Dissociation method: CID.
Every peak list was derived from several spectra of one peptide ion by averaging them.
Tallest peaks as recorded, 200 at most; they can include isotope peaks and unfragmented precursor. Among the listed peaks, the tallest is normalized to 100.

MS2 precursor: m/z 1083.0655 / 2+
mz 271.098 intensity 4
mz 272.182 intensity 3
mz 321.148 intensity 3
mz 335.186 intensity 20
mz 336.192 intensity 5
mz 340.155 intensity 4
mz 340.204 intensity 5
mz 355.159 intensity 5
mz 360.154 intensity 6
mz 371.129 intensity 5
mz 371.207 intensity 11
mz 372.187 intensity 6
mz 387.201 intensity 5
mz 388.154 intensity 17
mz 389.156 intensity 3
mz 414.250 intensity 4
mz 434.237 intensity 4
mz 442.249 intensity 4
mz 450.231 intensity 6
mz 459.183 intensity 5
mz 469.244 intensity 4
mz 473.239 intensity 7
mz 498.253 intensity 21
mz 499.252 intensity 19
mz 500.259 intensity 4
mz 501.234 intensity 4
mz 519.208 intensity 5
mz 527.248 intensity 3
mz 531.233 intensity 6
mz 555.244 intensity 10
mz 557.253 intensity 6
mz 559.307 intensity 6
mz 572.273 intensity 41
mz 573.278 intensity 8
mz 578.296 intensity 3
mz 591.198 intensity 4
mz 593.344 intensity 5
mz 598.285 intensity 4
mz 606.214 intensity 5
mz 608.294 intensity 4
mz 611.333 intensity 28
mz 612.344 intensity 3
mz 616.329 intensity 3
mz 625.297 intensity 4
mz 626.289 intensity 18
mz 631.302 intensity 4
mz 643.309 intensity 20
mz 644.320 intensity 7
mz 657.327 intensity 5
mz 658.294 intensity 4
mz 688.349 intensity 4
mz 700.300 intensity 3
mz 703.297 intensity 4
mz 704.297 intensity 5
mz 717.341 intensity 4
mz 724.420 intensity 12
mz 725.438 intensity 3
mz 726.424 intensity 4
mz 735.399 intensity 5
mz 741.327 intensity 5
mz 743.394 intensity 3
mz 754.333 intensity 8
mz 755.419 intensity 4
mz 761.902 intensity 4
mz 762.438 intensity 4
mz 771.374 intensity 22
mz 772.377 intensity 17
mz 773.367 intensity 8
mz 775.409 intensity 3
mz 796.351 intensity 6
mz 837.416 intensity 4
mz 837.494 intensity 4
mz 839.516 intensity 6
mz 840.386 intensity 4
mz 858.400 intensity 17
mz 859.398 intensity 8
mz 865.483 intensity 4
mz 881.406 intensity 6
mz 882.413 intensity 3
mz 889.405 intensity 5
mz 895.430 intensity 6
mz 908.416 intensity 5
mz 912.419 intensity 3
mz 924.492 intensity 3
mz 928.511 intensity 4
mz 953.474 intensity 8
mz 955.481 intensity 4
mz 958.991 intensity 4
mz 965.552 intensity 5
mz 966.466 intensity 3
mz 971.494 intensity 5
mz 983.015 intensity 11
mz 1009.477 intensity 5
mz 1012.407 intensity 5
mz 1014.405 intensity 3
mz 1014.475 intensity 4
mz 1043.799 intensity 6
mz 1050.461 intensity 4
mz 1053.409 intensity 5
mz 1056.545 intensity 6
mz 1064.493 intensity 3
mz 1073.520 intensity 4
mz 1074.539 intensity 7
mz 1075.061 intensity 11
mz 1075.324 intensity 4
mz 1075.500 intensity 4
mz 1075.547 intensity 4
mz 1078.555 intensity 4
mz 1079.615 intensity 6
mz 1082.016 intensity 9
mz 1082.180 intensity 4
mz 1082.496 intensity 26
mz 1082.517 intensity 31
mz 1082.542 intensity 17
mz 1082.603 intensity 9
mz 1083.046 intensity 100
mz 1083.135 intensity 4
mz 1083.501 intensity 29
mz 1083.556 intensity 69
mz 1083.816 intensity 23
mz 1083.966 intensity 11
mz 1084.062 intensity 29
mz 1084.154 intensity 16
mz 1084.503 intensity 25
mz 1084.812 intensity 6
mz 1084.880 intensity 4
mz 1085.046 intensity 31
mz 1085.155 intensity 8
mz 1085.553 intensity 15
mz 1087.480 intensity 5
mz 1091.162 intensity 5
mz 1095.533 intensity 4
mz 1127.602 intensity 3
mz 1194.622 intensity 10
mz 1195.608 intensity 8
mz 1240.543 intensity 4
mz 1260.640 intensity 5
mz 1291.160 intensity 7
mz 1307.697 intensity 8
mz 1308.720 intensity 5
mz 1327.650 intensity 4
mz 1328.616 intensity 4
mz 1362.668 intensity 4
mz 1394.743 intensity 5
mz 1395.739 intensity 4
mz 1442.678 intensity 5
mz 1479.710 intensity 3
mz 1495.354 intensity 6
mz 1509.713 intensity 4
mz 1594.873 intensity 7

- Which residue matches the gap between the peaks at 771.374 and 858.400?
  The match is serine (S): gap 87.026, residue mass 87.032.

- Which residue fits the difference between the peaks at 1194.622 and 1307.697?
  Measured gap 113.075 versus residue mass 113.084: a match to leucine or isoleucine (L/I).

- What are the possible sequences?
  SNWLAAQSLDNQILIYSTK - secure, 99%

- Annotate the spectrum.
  [(335.186, "y3"), (498.253, "y4"), (611.333, "y5"), (724.420, "y6"), (837.494, "y7"), (965.552, "y8"), (1079.615, "y9"), (1194.622, "y10"), (1307.697, "y11"), (1394.743, "y12"), (761.902, "y13++"), (388.154, "b3"), (501.234, "b4"), (572.273, "b5"), (643.309, "b6"), (771.374, "b7"), (858.400, "b8"), (971.494, "b9"), (1328.616, "b12"), (593.344, "y5-H2O"), (371.129, "b3-NH3"), (555.244, "b5-NH3"), (625.297, "b6-H2O"), (626.289, "b6-NH3"), (754.333, "b7-NH3"), (840.386, "b8-H2O"), (953.474, "b9-H2O"), (360.154, "a3"), (473.239, "a4"), (1074.539, "precursor-NH3++"), (1083.046, "precursor++"), (371.207, "WLA internal"), (336.192, "y3 13C"), (389.156, "b3 13C"), (573.278, "b5 13C"), (612.344, "y5 13C"), (644.320, "b6 13C"), (772.377, "b7 13C"), (773.367, "b7 13C2"), (859.398, "b8 13C"), (1083.556, "precursor++ 13C"), (1084.062, "precursor++ 13C2"), (1195.608, "y10 13C"), (1308.720, "y11 13C"), (1395.739, "y12 13C")]

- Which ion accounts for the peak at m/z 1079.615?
  m/z 1079.615 is due to y9, that is, the last 9 residues (NQILIYSTK), charge 1+.